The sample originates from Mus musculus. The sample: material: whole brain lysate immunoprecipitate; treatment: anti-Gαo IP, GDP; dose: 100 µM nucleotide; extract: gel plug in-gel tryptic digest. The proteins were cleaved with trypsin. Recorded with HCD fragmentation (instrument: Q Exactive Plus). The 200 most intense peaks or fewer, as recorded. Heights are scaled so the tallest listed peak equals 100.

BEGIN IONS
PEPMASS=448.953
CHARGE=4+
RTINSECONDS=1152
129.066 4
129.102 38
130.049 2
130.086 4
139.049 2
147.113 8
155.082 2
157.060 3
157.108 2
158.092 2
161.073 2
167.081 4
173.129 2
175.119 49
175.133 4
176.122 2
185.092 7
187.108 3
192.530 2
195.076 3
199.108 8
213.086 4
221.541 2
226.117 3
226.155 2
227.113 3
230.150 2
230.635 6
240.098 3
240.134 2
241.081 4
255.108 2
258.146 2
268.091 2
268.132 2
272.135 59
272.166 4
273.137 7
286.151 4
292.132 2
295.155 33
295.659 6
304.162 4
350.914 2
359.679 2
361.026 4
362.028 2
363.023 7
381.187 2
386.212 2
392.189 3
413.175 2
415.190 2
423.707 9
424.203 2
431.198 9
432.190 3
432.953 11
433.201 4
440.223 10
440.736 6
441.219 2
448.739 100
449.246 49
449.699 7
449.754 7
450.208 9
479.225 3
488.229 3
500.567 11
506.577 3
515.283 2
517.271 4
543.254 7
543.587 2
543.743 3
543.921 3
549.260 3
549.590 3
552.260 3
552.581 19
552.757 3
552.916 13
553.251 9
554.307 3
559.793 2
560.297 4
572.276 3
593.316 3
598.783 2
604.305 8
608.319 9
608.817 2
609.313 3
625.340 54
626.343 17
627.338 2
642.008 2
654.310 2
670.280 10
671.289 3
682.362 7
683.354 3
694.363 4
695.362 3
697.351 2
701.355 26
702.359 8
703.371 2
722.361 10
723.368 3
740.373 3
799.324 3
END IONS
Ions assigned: 157.11 = y1-H2O | 158.09 = y1-NH3 | 175.12 = y1 | 176.12 = y1 isotope | 213.09 = b2-CH4SO | 230.64 = y3 2+ | 286.15 = y2-H2O | 295.16 = y4 2+ | 295.66 = y4 2+ isotope | 304.16 = y2 | 359.68 = y5 2+ | 415.19 = y6-NH3 2+ | 423.71 = y6 2+ | 432.95 = precursor-CH4SO 4+ | 433.20 = precursor-CH4SO 4+ isotope | 479.23 = y7-H2O 2+ | 488.23 = y7 2+ | 543.25 = y8-H2O 2+ | 543.74 = y8-NH3 2+ | 549.26 = y12 3+ | 549.59 = y12 3+ isotope | 552.26 = y8 2+ | 552.76 = y8 2+ isotope | 572.28 = y4-NH3
Best hit: M[Oxidation]EQERQEQEERER (99%)
Elemental formula: C68H113N25O30S
Calculated mass: 1791.7806 Da
Intensity explained: 20%
Bonds covered: 9 of 12
Order not shown by the fragments: E2-R5